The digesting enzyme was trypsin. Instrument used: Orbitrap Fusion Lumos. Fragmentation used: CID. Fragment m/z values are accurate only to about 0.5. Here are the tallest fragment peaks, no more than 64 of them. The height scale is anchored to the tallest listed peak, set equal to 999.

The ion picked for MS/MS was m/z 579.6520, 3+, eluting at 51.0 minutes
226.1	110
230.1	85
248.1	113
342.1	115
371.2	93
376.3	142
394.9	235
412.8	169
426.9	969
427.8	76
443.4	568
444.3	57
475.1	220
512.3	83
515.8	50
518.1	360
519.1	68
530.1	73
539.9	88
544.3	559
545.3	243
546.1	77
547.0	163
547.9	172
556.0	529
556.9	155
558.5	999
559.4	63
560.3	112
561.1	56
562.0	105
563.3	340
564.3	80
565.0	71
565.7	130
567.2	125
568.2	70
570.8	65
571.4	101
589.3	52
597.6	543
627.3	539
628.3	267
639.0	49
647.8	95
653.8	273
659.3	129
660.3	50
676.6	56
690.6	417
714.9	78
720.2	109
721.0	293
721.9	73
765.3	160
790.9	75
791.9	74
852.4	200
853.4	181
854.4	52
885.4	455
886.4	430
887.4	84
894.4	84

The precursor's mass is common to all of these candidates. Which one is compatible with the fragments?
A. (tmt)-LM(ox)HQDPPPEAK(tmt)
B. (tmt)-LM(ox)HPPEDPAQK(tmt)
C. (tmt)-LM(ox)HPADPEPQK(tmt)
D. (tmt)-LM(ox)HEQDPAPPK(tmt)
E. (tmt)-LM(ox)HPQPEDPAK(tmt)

(tmt)-LM(ox)HPQPEDPAK(tmt), option E. The b and y ion matches total 3 for A, 3 for B, 3 for C, 6 for D and 13 for E.

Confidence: 98%
Fragment assignments:
376.3  y1 +K(tmt)
544.3  y3 +PA
659.3  y4 +D
394.9  y5++ +E
885.4  y6 +P
443.4  y6++
556.0  y8++ +PQ
627.3  b3 +(tmt)-LM(ox)H
852.4  b5 +PQ
426.9  b5++
475.1  b6++ +P
539.9  b7++ +E
597.6  b8++ +D
545.3  y3 isotope
628.3  b3 isotope
660.3  y4 isotope